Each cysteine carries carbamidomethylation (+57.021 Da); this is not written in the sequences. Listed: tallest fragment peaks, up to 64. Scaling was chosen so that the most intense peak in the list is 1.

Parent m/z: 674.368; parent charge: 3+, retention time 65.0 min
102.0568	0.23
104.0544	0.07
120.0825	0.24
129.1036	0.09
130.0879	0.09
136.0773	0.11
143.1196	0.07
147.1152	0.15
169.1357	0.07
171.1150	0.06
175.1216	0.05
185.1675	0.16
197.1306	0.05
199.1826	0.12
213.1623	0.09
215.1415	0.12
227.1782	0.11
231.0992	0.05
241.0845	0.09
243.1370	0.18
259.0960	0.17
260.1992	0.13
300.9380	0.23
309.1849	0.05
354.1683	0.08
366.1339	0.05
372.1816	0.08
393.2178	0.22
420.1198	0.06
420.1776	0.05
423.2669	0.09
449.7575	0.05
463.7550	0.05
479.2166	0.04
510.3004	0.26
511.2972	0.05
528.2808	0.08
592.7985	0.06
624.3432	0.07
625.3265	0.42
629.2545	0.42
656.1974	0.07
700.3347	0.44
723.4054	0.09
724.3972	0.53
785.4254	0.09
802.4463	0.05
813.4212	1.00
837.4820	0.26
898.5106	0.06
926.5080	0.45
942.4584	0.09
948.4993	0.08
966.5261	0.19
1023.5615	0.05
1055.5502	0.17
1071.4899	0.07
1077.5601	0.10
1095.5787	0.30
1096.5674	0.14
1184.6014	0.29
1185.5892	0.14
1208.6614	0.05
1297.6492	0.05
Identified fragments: 147.1152 -> y1 +K, 260.1992 -> y2 +L, 423.2669 -> y3 +Y, 510.3004 -> y4 +S, 625.3265 -> y5 +N(deam), 724.3972 -> y6 +V, 837.4820 -> y7 +L, 966.5261 -> y8 +E, 1095.5787 -> y9 +E, 1208.6614 -> y10 +I, 171.1150 -> b2 +GL, 700.3347 -> b6, 813.4212 -> b7 +I, 926.5080 -> b8 +I, 463.7550 -> b8++, 1055.5502 -> b9 +E, 528.2808 -> b9++, 1184.6014 -> b10 +E, 592.7985 -> b10++, 129.1036 -> y1-H2O, 130.0879 -> y1-NH3, 948.4993 -> y8-H2O, 1077.5601 -> y9-H2O, 143.1196 -> a2, 785.4254 -> a7, 898.5106 -> a8, 185.1675 -> int(LV-CO), 199.1826 -> int(II-CO), 213.1623 -> int(LV), 215.1415 -> int(LE-CO), 227.1782 -> int(II), 231.0992 -> int(EE-CO), 241.0845 -> int(EE-H2O), 243.1370 -> int(LE), 259.0960 -> int(EE), 354.1683 -> int(IEE-H2O), 366.1339 -> int(N(deam)SY), 372.1816 -> int(IEE), 479.2166 -> int(N(deam)SYL), 102.0568 -> Imm-E, 136.0773 -> Imm-Y
Candidates:
#1 GLERDEIIEELVN(deam)SYLK [highly likely, 90%]
Matched intensity: 75% | Backbone bonds with an ion: 12 of 16 | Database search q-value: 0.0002 | Order not shown by the fragments: G1-L2, E3-E6

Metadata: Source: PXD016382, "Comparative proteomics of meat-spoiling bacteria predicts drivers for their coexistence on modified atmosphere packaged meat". The sample: material: bacterial cells; medium: meat simulation medium; time: exponential growth phase. Proteins were digested with trypsin. Recorded with HCD fragmentation (instrument: Q Exactive HF-X).